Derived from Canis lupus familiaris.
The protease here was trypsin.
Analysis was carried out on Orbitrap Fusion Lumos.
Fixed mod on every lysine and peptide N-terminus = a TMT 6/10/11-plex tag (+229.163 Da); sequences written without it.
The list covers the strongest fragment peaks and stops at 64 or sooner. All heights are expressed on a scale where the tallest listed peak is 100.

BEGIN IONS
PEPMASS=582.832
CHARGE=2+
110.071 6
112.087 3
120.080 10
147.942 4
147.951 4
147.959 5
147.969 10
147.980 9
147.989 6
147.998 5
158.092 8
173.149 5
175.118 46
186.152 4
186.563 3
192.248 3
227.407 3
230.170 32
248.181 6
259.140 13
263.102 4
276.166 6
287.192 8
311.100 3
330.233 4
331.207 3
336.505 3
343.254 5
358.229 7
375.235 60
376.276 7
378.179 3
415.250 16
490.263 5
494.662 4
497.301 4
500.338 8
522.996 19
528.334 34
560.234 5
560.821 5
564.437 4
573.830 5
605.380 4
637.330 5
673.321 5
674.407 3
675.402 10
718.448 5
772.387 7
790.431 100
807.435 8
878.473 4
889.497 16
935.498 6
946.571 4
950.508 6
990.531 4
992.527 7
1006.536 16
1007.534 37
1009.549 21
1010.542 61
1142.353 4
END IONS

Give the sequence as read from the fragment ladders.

Converting the precursor at m/z 582.832 (2+) to neutral mass gives 1163.649 Da.

Stepping through the y ions from the C-terminus, beginning from water plus a proton (19.018):
y1 175.118: +156.100 = R
y2 276.166: +101.048 = T
y3 375.235: +99.069 = V
y4 490.263: +115.028 = D
y5 637.330: +147.067 = F
y7 807.435: +170.105 = a gap that could be A + V, or G + L/I
y8 878.473: +71.038 = A
Interval from the last y ion to the full peptide (MH+): 286.18 = G with the terminal +229.16

The b series is read from the N-terminus and starts from a proton (1.007):
b1 287.192: +286.185 = G with the terminal +229.16
b2 358.229: +71.037 = A
b3 415.250: +57.021 = G
b4 528.334: +113.084 = L/I
b5 675.402: +147.068 = F
b6 790.431: +115.029 = D
b7 889.497: +99.066 = V
What remains between the final b ion and the whole peptide (MH+, less water)? 257.15 = a gap that could be R + T

Spectrum assigned to GAGLFDVTR (calc. 1163.650 Da). These steps cannot tell L from I.

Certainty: 99%
Interpreted peaks:
- b6, 790.43
- y3, 375.24
- y1, 175.12
- b4, 528.33
- cleaved tag, 230.17
- b3, 415.25
- b7, 889.50
- y2-17, 259.14
- immonium F, 120.08
- b5, 675.40
- b1, 287.19
- a4, 500.34
- y7, 807.44
- y1-17, 158.09
- b2, 358.23
- y2, 276.17
- y4, 490.26
- p-18^2, 573.83
- y5, 637.33
- int FD, 263.10
- a2, 330.23
- y8, 878.47
- immonium R-17, 112.09